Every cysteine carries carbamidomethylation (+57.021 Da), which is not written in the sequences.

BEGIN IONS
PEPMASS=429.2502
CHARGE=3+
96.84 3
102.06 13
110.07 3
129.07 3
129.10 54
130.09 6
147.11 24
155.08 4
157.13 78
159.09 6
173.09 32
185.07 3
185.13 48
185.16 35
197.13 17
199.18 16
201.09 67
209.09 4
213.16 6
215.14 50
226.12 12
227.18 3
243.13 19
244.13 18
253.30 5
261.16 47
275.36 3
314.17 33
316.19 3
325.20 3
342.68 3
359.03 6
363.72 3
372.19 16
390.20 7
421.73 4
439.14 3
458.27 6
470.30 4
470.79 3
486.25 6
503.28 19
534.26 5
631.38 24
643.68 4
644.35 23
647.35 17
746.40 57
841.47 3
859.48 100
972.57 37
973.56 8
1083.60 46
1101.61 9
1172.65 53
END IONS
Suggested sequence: LAEIIDKIENK (prob. 0.99)
Chemical formula: C57H100N14O19 | Calculated mass: 1284.7289 Da | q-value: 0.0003 | From protein: Uncharacterized protein (NEMVEDRAFT_v1g248025, A7SXZ3) | Position in protein: 193-203 | Species: Nematostella vectensis | Precursor neutral mass: 1284.729 Da
Labelled peaks: imm E 102.06, y1-H2O 129.10, y1-NH3 130.09, y1 147.11, a2 157.13, int(AE-CO) 173.09, b2 185.13, int(II-CO) 199.18, int(AE) 201.09, int(EI-CO) 215.14, int(II) 227.18, int(EI) 243.13, y2-NH3 244.13, y2 261.16, b3 314.17, y5²⁺ 316.19, y3-H2O 372.19, y3 390.20, y7-NH3²⁺ 421.73, int(IIDK) 470.30, y4-NH3 486.25, y4 503.28, y5 631.38, y6 746.40, y7-H2O 841.47, y7 859.48, y8 972.57, y9-H2O 1083.60, y9 1101.61, y10 1172.65

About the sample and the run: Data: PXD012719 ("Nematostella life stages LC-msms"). Source species: Nematostella vectensis. The enzyme used for digestion was trypsin. The mass spectrometer was Q Exactive. Where isotope peaks gave a fragment's charge, it was converted to its singly charged m/z.